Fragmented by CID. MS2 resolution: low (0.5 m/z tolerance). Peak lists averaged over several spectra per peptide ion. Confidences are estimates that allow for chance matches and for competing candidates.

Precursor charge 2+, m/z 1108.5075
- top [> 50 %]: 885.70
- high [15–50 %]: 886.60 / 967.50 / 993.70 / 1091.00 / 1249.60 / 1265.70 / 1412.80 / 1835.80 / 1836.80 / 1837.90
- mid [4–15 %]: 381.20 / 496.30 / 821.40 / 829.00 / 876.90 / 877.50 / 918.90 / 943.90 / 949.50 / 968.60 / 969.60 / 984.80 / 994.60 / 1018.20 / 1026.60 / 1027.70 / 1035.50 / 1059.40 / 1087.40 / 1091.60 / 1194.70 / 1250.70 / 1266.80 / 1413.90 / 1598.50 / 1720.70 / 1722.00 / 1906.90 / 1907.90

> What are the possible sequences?
VMTDNGWFAARPSGTEDAYK
Confidence in the match: 0.99

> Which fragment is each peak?
y3 = 381.20, y4 = 496.30, y16++ = 885.70, y9-H2O = 949.50, y9 = 967.50, y9 isotope = 968.60, y18++ = 993.70, b19++ = 1035.50, y19++ = 1059.40, y11 = 1194.70, b11 = 1249.60, b11 isotope = 1250.70, y12 = 1265.70, y12 isotope = 1266.80, y13 = 1412.80, y13 isotope = 1413.90, b16 = 1720.70, b17 = 1835.80, b17 isotope = 1836.80, b18 = 1906.90, b18 isotope = 1907.90

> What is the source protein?
Phosphoglucomutase (pgm, P36938), residues 497 to 516.

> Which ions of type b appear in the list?
b11, b16, b17, b18 and b19.

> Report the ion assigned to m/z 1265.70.
The peak at m/z 1265.70 is assigned to y12, which represents the last 12 residues (AARPSGTEDAYK), charge 1+.